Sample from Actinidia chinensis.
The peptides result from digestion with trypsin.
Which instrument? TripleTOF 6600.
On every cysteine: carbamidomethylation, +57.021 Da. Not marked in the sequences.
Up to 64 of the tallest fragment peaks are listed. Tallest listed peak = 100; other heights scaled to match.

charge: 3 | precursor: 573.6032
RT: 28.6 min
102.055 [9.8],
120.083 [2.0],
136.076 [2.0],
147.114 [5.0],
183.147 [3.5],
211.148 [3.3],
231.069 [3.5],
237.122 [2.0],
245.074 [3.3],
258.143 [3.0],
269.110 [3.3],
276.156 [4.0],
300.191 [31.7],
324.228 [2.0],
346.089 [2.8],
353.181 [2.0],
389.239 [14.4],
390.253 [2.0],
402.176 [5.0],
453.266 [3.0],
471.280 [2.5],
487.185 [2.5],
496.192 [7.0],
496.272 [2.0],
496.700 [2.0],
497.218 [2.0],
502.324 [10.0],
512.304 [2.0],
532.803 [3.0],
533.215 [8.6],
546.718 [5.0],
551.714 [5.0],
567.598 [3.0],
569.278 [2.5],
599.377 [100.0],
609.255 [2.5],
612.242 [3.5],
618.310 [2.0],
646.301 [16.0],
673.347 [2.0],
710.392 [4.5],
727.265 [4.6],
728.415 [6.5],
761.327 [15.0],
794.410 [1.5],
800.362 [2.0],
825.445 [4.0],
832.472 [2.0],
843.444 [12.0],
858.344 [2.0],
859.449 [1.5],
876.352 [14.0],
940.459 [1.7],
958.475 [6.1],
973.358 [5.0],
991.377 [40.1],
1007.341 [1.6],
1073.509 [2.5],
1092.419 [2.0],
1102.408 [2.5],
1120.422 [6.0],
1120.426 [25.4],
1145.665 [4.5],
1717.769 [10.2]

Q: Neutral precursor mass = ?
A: 1717.788 Da, found by subtracting 1.00728 from the m/z and multiplying the difference by 3.

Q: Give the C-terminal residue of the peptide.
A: Lysine, written K.

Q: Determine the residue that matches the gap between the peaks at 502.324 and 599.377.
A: The step is 97.053; proline (P) has residue mass 97.053 and matches it.

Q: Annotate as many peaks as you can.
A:
102.055: imm. E
136.076: imm. Y
147.114: y1
237.122: a2
258.143: y2-H2O
276.156: y2
300.191: y5^2
324.228: int. PIL
346.089: int. DDD
389.239: y3
402.176: b3
487.185: b8-H2O^2
496.192: b8^2
497.218: int. HMID
502.324: y4
533.215: b4
551.714: b9-H2O^2
567.598: p-H2O^3
599.377: y5
618.310: a5
646.301: b5
728.415: y6
761.327: b6
800.362: y13-H2O^2
825.445: y7-H2O
843.444: y7
858.344: b7-H2O
876.352: b7
940.459: y8-H2O
958.475: y8
973.358: b8-H2O
991.377: b8
1073.509: y9
1102.408: b9-H2O
1120.426: b9

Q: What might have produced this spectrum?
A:
- TYHMIDDDEPILEK: firm

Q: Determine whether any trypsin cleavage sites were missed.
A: No missed cleavages.

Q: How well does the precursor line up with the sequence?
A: Computed m/z 573.6029, giving +0.5 ppm error.

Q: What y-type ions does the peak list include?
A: y1, y2, y3, y4, y5, y6, y7, y8 and y9.